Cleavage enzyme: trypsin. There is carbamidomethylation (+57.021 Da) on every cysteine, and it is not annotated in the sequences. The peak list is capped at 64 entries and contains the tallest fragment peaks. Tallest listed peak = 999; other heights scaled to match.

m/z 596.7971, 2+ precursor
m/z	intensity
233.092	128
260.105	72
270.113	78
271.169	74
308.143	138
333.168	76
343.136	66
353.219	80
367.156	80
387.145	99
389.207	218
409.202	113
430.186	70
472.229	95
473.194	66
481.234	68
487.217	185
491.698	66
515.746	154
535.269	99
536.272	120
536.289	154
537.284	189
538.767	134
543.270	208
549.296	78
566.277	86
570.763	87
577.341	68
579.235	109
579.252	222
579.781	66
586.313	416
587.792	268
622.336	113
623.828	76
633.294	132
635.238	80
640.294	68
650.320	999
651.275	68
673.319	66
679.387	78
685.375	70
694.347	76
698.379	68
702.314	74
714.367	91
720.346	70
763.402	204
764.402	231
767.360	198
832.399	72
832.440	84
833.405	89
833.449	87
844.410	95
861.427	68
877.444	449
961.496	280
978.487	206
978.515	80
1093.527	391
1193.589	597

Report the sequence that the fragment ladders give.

Precursor: m/z 596.7971; charge: 2+; neutral mass: 1191.580 Da.

y series, read from the C-terminus, starting from water plus a proton (19.018):
y(n) 389.207: +370.189 = a gap that this step does not resolve
y(n) 536.289: +147.082 = F
y(n) 650.320: +114.031 = N
y(n) 763.402: +113.082 = L/I
y(n) 877.444: +114.042 = N
y(n) 978.487: +101.043 = T
y(n) 1093.527: +115.040 = D
MH+ exceeds the last y ion by 99.06, corresponding to V

The b-ion series, read from the N-terminus, with a start of 1.007 (one proton):
b(n) 430.186: +429.179 = a gap that this step does not resolve
b(n) 543.270: +113.084 = L/I

Combined: VDTNLNF[370.189]. These steps give only the mass of each gap. Any L could be I.

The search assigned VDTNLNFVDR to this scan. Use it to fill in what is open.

VDR accounts for the 370.189 gap (calc. 370.196).
Peptide mass: 1191.588 Da (calculated).

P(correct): 99%
Matched peaks:
y3 389.207
b4 430.186
y8-17(2+) 481.234
y4 536.289
b5 543.270
prec-18(2+) 587.792
y5-17 633.294
b6-17 640.294
y5 650.320
y6 763.402
y7 877.444
y8 978.487
y9 1093.527